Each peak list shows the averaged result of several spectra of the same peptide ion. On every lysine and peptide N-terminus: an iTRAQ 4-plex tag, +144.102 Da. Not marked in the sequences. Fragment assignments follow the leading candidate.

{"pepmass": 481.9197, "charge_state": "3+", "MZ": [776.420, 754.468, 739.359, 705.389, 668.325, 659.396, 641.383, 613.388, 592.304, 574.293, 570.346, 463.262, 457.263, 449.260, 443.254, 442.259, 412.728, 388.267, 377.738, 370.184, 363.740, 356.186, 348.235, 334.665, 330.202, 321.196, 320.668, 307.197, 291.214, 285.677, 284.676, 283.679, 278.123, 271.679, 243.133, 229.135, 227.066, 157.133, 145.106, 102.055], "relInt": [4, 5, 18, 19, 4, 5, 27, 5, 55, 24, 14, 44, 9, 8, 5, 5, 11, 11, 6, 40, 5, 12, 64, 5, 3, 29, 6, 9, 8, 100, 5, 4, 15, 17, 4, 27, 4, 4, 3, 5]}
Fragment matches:
b4-H3PO4++	285.677
y2	348.235
y4	592.304
y3	463.262
b5++	370.184
b5-H3PO4++	321.196
b3-H3PO4++	229.135
b5-H3PO4	641.383
y4-H2O	574.293
y5	705.389
b5	739.359
b3++	278.123
b4-H3PO4	570.346
b3-H3PO4	457.263
precursor-H3PO4+++	449.260
y1	291.214
b6-H3PO4++	377.738
b6-H3PO4	754.468
b4++	334.665
imm E	102.055
b7-H3PO4++	442.259
y6	776.420
b4	668.325
int. IE	243.133
intact tag	145.106
Proposed peptides:
1) RSS(+79.97)LAIEDGK [0.55]
2) RS(+79.97)SLAIEDGK [0.40]
Positional isomers that this scan does not fully resolve.
Protein match: Pleckstrin homology domain-containing family G member 3 (Plekhg3, Q4VAC9); Residues: 735-744; Organism: Mus musculus

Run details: This sample is of Mus musculus origin. Fragmentation was carried out by HCD.